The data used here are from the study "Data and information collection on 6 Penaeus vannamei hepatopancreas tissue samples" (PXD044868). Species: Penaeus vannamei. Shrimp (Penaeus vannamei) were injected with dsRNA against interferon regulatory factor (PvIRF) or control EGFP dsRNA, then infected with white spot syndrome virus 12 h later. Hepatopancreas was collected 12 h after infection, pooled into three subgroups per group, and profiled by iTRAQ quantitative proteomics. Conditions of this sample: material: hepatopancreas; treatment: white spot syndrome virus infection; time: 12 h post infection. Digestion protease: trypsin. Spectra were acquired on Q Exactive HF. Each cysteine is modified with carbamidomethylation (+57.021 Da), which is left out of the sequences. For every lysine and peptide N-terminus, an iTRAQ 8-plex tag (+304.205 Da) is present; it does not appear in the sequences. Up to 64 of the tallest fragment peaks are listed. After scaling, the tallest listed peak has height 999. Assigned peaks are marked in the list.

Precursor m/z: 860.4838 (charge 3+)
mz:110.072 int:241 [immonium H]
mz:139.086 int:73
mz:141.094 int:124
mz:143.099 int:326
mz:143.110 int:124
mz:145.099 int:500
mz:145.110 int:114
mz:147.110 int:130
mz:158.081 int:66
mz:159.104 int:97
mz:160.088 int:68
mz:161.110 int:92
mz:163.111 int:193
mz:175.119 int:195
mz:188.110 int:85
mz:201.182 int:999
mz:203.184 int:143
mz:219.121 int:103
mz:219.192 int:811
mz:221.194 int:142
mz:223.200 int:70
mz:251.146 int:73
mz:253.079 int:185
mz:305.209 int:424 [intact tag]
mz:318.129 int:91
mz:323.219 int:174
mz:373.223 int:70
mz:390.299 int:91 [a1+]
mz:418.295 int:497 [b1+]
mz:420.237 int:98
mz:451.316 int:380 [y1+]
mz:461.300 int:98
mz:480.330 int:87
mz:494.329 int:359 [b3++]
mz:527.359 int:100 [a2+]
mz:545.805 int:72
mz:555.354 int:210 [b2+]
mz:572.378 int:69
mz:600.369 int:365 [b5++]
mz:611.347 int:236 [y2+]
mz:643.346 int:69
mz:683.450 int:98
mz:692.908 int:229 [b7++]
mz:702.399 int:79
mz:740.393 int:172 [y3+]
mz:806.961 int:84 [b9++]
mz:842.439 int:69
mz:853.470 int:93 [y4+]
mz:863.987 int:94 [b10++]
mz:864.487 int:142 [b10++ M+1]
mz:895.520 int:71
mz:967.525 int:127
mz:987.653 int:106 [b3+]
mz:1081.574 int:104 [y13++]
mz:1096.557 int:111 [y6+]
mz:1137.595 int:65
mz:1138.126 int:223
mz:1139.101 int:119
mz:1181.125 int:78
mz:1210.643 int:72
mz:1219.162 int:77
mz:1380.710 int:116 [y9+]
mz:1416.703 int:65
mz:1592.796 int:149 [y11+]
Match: LHKPDGQVENLECK
Conf.: high
Modified residues: only the fixed ones
Molecular formula: C91[13C]21H187N30[15N]3O33S
Theoretical neutral mass: 2578.4305 Da
Mass error: -0.4 ppm
Explained intensity: 39%
Backbone bonds with an ion: 11 of 13
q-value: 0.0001
Source protein: Putative filamin-A isoform X3 (C7M84_021887, A0A423U897)
Residues: 173-186
Protein's organism: Penaeus vannamei
Peptide ends: one end was not made by the enzyme